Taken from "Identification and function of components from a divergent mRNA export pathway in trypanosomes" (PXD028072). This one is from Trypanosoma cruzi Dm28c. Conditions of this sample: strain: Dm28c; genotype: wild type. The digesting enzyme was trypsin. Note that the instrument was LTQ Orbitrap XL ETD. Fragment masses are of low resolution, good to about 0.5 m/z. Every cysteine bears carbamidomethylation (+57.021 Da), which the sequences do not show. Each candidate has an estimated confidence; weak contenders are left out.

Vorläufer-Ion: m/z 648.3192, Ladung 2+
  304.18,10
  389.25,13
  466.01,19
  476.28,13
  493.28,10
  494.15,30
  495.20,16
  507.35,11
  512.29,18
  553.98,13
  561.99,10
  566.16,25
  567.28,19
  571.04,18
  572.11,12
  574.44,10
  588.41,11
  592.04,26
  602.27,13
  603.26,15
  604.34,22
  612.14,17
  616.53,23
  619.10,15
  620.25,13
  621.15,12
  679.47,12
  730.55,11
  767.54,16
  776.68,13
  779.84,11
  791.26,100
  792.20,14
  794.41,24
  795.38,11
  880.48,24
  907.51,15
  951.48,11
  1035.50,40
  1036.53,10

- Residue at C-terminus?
  Arginine, i.e. R.

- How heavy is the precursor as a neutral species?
  (m/z − 1.00728) × 2 = 1294.624 Da.

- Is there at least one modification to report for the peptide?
  Yes, record oxidation on M2.

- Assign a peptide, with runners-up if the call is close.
  IM(+15.99)QLDIFDER
Certainty: 0.99

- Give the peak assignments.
  304.18 y2
389.25 b3
566.16 y4
592.04 y9(2+)
679.47 y5
730.55 b6
794.41 y6
795.38 y6 M+1
907.51 y7
1035.50 y8
1036.53 y8 M+1

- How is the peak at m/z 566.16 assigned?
  m/z 566.16 corresponds to y4, i.e. the last 4 residues (FDER), charge 1+.